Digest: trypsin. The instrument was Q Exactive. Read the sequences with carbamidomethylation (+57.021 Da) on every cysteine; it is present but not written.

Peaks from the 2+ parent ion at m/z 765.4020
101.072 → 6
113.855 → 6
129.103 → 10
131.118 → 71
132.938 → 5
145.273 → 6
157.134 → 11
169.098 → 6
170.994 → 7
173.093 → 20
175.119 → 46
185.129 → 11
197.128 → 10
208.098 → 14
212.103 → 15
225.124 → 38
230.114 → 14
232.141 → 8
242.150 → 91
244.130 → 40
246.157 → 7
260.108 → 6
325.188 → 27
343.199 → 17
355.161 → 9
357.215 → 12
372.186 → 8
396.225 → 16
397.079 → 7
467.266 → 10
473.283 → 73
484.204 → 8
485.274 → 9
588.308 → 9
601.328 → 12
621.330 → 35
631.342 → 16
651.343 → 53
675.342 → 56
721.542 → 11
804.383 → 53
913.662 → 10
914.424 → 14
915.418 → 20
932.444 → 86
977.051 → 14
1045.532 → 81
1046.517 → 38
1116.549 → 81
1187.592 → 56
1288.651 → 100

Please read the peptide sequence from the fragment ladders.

Taking the precursor at m/z 765.4020 with its charge of 2+, we get a neutral mass of 1528.789 Da.

Start at 19.018 (water plus a proton) and follow the y series from the C-terminus:
y1 175.119: +156.101 = R
y2 246.157: +71.038 = A
y4 473.283: +227.126 = tentatively A + R, or L/I + N, or Q + V, order unknown
y5 588.308: +115.025 = D
y6 675.342: +87.034 = S
y7 804.383: +129.041 = E
y8 932.444: +128.061 = Q
y9 1045.532: +113.088 = L/I
y11 1187.592: +142.060 = possibly A + A
y12 1288.651: +101.059 = T
Step from the last y ion to MH+: 241.15 = tentatively L/I + Q, order unknown

Series: b; read from: N-terminus; start: a proton (1.007):
b2 242.150: +241.143 = tentatively L/I + Q, order unknown
b3 343.199: +101.049 = T
b5 485.274: +142.075 = possibly A + A

Putting the steps together: {241.143}T{142.075}LQESD{227.126}AR. This is not a full sequence. L = Leu or Ile.

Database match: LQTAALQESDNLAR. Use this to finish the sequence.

The gap of 241.143 is LQ, calculated 241.143.
The gap of 142.075 is AA, calculated 142.074.
The gap of 227.126 is NL, calculated 227.127.
The peptide's calculated mass is 1528.785 Da.

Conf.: 0.99
Explained peaks: 101.07 immonium Q, 157.13 int. AL-CO, 173.09 int. TA, 175.12 y1, 185.13 int. AL, 212.10 int. QT-H2O, 225.12 b2-NH3, 230.11 int. QT, 242.15 b2, 244.13 int. TAA, 246.16 y2, 325.19 b3-H2O, 343.20 b3, 357.22 int. TAAL, 372.19 int. QTAA, 396.23 b4-H2O, 467.27 b5-H2O, 473.28 y4, 485.27 b5, 588.31 y5, 675.34 y6, 804.38 y7, 914.42 y8-H2O, 915.42 y8-NH3, 932.44 y8, 1045.53 y9, 1116.55 y10, 1187.59 y11, 1288.65 y12